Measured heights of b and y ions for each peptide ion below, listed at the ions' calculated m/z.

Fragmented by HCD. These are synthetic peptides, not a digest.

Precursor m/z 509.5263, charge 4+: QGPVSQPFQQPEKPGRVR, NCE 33
175.119 [8] <y1>;
186.087 [6] <b2>;
283.140 [3] <b3>;
292.685 [4] <y5++>;
313.523 [8] <y8+++>;
356.732 [14] <y6++>;
382.208 [9] <b4>;
398.895 [1] <y10+++>;
421.254 [2] <y7++>;
447.918 [3] <y11+++>;
469.241 [6] <b5>;
469.780 [98] <y8++>;
480.269 [64] <y12+++>;
533.809 [27] <y9++>;
584.363 [9] <y5>;
597.299 [16] <b6>;
597.839 [63] <y10++>;
617.339 [5] <y16+++>;
671.373 [32] <y11++>;
719.899 [100] <y12++>;
827.445 [9] <y14++>;
876.979 [2] <y15++>;
938.553 [4] <y8>;
969.479 [3] <b9>

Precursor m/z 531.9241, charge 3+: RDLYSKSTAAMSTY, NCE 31
182.081 [100] <y1>;
272.135 [2] <b2>;
283.129 [25] <y2>;
370.161 [2] <y3>;
382.208 [1] <b6++>;
385.219 [6] <b3>;
425.725 [3] <b7++>;
476.248 [3] <b8++>;
511.767 [6] <b9++>;
547.285 [17] <b10++>;
548.283 [20] <b4>;
612.806 [9] <b11++>;
635.315 [16] <b5>;
656.322 [5] <b12++>;
763.410 [5] <b6>;
850.442 [3] <b7>;
951.489 [1] <b8>;
1022.527 [1] <b9>;
1093.564 [1] <b10>

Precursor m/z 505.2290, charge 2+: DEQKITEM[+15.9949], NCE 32
166.053 [100] <y1>;
245.077 [23] <b2>;
295.096 [8] <y2>;
373.135 [13] <b3>;
396.144 [7] <y3>;
501.230 [4] <b4>;
614.314 [10] <b5>;
637.323 [19] <y5>;
715.362 [10] <b6>;
765.381 [12] <y6>;
844.405 [10] <b7>

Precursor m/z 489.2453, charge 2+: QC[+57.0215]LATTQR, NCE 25
175.119 [22] <y1>;
289.096 [33] <b2>;
303.178 [12] <y2>;
402.181 [14] <b3>;
404.225 [40] <y3>;
425.216 [5] <y7++>;
505.273 [88] <y4>;
574.265 [40] <b5>;
576.310 [100] <y5>;
689.394 [62] <y6>;
849.425 [13] <y7>

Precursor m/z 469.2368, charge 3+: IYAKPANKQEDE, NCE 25
148.060 [7] <y1>;
263.087 [4] <y2>;
277.155 [14] <b2>;
322.692 [1] <b6++>;
348.192 [1] <b3>;
379.713 [1] <b7++>;
381.667 [1] <y6++>;
392.130 [1] <y3>;
443.761 [1] <b8++>;
465.712 [17] <y8++>;
476.287 [1] <b4>;
507.790 [1] <b9++>;
520.189 [1] <y4>;
529.759 [13] <y9++>;
565.278 [65] <y10++>;
572.311 [1] <b10++>;
629.825 [5] <b11++>;
644.377 [1] <b6>;
646.810 [100] <y11++>;
648.284 [2] <y5>;
758.420 [1] <b7>;
762.326 [1] <y6>;
833.364 [1] <y7>;
930.416 [26] <y8>;
1058.511 [1] <y9>